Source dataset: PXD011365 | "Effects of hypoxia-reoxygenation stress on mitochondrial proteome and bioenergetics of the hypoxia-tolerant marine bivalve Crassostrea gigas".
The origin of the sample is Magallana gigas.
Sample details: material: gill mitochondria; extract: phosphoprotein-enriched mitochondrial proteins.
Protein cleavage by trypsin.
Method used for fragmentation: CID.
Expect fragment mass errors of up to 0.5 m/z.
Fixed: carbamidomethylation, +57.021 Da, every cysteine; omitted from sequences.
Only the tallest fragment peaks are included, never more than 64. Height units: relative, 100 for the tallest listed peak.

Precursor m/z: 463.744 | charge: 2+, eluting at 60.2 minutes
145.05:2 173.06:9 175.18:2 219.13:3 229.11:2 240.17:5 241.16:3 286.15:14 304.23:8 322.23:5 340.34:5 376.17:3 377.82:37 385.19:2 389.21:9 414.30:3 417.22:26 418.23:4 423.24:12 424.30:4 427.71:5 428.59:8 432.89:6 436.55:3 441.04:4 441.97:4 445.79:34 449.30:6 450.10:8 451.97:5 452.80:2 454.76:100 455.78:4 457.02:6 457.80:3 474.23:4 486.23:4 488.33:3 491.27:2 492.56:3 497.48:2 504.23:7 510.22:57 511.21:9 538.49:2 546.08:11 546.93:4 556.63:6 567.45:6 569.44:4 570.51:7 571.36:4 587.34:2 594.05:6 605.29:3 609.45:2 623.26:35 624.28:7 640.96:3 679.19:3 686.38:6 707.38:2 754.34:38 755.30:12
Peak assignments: 145.05 is a_2; 173.06 is b_2; 175.18 is y_1; 286.15 is b_3-H2O; 304.23 is b_3 or y_2-H2O; 322.23 is y_2; 377.82 is y_6 2+; 389.21 is a_4; 417.22 is b_4; 418.23 is b_4 isotope; 423.24 is y_3; 424.30 is y_3 isotope; 454.76 is prec-H2O 2+; 486.23 is b_5-H2O; 504.23 is b_5; 510.22 is y_4; 511.21 is y_4 isotope; 587.34 is b_6-H2O; 623.26 is y_5; 624.28 is y_5 isotope; 754.34 is y_6; 755.30 is y_6 isotope
Best hit: ATMLSTFR
Certainty: firm, 99%
Lower-ranked matches: none
PTMs: none
Matched intensity: 66%
Order not shown by the fragments: A1-T2